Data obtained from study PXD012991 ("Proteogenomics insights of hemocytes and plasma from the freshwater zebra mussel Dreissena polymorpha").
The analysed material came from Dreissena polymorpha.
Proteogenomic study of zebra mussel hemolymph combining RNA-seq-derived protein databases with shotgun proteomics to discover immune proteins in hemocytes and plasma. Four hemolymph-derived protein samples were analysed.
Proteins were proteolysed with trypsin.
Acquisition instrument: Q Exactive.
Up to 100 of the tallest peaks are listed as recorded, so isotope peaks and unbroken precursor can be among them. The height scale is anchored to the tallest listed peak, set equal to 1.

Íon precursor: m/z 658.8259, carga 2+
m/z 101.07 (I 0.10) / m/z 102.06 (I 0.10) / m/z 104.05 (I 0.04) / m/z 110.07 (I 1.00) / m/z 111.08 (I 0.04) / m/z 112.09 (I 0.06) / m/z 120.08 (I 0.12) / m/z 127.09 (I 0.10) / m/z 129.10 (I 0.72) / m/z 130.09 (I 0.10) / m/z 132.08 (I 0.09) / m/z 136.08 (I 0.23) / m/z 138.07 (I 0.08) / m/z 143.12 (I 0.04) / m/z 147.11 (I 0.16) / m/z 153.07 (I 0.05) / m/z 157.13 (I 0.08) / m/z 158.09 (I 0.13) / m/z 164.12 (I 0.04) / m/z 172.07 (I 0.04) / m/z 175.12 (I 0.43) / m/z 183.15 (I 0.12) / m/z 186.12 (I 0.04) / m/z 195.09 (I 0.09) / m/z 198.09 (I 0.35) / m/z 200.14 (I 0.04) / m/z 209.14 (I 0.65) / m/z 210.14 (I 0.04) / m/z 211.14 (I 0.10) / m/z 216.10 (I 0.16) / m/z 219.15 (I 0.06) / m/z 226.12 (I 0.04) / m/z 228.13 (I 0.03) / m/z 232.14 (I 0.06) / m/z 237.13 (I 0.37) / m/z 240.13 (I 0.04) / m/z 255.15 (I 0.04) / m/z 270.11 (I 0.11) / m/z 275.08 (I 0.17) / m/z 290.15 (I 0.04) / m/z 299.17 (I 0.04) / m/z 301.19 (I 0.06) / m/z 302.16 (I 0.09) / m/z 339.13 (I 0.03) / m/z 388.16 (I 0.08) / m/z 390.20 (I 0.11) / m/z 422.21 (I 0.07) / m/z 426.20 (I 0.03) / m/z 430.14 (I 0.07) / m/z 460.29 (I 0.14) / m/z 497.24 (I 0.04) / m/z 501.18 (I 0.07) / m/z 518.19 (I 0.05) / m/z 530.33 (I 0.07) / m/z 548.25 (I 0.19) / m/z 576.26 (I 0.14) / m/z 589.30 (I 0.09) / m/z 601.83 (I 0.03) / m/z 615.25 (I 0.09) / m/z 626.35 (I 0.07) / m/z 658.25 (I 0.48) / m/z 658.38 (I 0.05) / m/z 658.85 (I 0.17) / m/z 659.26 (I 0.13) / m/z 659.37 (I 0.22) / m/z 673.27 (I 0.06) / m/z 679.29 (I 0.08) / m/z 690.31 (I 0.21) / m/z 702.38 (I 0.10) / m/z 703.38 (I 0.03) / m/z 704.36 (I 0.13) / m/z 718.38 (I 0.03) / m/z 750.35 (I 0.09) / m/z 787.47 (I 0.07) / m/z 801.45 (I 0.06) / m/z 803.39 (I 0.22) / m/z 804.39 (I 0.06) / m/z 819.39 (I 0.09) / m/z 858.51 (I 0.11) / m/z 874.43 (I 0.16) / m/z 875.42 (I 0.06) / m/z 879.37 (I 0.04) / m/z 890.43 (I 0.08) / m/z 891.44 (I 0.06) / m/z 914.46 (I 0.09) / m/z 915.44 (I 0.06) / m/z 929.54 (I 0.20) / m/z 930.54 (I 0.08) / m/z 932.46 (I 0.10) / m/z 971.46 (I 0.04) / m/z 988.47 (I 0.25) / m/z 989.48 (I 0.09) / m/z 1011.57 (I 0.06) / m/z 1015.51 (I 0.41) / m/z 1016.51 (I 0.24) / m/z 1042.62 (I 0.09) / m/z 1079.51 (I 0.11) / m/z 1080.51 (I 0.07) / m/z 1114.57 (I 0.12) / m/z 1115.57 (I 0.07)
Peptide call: GSALNALNGENEK - high, 99%
Formula: C53H89N17O22; Error: +0.3 ppm; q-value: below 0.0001; From protein: Elongation factor Tu (DPMN_118685, A0A9D4GGW5); Residues: 217-229; Measured neutral mass: 1315.637 Da; Residues the ladder does not order: G1-A3, G9-E10, N11-E12
Matched peaks: 129.10 -> y1-H2O, 198.09 -> b3-H2O, 988.47 -> y9, 803.39 -> y7, 690.31 -> y6, 874.43 -> y8, 147.11 -> y1, 216.10 -> b3, 576.26 -> y5, 390.20 -> y3, 130.09 -> y1-NH3, 102.06 -> Imm-E, 673.27 -> y6-NH3, 804.39 -> y7 isotope, 497.24 -> b6-NH3, 426.20 -> b5-NH3